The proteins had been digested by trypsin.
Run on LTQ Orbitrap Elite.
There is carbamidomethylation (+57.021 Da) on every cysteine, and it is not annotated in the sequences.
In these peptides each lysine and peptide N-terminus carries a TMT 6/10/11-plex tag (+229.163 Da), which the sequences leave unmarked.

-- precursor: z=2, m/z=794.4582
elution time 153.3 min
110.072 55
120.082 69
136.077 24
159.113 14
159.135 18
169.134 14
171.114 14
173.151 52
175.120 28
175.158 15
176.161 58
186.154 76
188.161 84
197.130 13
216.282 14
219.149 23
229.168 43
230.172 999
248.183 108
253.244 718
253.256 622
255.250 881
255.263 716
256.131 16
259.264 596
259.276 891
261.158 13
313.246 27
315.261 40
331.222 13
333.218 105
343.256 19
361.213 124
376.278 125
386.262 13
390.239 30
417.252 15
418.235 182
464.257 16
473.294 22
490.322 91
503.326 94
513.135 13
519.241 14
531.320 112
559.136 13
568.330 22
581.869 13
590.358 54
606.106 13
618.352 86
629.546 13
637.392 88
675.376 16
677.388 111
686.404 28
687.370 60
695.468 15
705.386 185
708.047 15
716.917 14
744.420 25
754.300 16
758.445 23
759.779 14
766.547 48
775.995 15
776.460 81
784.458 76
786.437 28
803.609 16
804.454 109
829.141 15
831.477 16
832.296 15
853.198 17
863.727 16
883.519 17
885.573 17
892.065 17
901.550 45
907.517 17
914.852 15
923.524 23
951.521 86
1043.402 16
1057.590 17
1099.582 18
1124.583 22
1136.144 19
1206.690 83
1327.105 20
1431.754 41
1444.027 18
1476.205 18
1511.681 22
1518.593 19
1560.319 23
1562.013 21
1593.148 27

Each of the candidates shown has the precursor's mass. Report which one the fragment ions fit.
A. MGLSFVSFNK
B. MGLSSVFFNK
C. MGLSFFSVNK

Final answer: B, MGLSSVFFNK. b and y ions matched: 9 for A, 12 for B and 7 for C.

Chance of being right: 99%
Annotated peaks: [(120.082, "imm. F"), (230.172, "cleaved tag"), (333.218, "a1"), (361.213, "b1"), (376.278, "y1"), (390.239, "a2"), (418.235, "b2"), (473.294, "y2-NH3"), (490.322, "y2"), (503.326, "a3"), (531.320, "b3"), (590.358, "a4"), (618.352, "b4"), (637.392, "y3"), (677.388, "a5"), (687.370, "b5-H2O"), (705.386, "b5"), (776.460, "a6"), (784.458, "y4"), (786.437, "b6-H2O"), (804.454, "b6"), (923.524, "a7"), (951.521, "b7"), (1057.590, "y7")]